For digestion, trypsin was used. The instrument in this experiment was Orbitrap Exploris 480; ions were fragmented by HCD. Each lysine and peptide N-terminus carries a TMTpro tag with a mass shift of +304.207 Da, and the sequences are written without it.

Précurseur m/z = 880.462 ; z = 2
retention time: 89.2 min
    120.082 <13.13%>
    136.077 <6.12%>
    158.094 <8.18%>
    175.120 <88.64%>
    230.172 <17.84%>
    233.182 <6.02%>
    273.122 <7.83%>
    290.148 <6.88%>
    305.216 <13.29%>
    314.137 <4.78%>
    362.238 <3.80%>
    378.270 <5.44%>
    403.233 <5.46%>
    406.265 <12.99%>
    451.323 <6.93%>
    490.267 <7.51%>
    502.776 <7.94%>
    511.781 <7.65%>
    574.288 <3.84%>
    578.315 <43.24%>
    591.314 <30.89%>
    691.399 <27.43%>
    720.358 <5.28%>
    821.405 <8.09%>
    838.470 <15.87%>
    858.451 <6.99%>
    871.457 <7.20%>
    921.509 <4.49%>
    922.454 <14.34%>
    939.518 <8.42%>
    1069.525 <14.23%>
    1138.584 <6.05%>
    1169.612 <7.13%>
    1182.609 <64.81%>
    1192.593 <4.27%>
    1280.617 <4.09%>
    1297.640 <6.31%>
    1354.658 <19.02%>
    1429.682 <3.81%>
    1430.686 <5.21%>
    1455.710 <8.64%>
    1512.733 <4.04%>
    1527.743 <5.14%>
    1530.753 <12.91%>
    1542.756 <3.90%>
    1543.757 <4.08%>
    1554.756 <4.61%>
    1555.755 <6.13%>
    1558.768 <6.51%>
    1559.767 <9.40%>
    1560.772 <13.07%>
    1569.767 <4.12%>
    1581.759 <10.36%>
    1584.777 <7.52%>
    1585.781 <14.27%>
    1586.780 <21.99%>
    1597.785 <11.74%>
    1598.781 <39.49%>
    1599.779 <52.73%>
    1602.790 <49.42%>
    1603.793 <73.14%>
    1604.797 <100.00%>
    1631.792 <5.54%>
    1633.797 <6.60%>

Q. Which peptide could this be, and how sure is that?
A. TGDIFTTETSIDR 0.99

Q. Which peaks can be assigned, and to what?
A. 175.120 = y1, 1182.609 = y10, 578.315 = b3, 591.314 = y5, 691.399 = b4, 1354.658 = y12, 838.470 = b5, 922.454 = y8, 1069.525 = y9, 305.216 = intact tag, 120.082 = immonium F, 406.265 = b1, 939.518 = b6, 158.094 = y1-NH3, 821.405 = y7, 273.122 = y2-NH3, 490.267 = y4, 871.457 = parent-H2O(2+), 1169.612 = b8, 290.148 = y2, 1297.640 = y11, 403.233 = y3, 378.270 = a1, 720.358 = y6, 921.509 = b6-H2O, 1280.617 = y11-NH3, 574.288 = y5-NH3

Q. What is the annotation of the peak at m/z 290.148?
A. The signal at m/z 290.148 corresponds to y2, namely the last 2 residues (DR), charge 1+.

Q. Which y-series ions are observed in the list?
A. y1, y2, y3, y4, y5, y6, y7, y8, y9, y10, y11 and y12.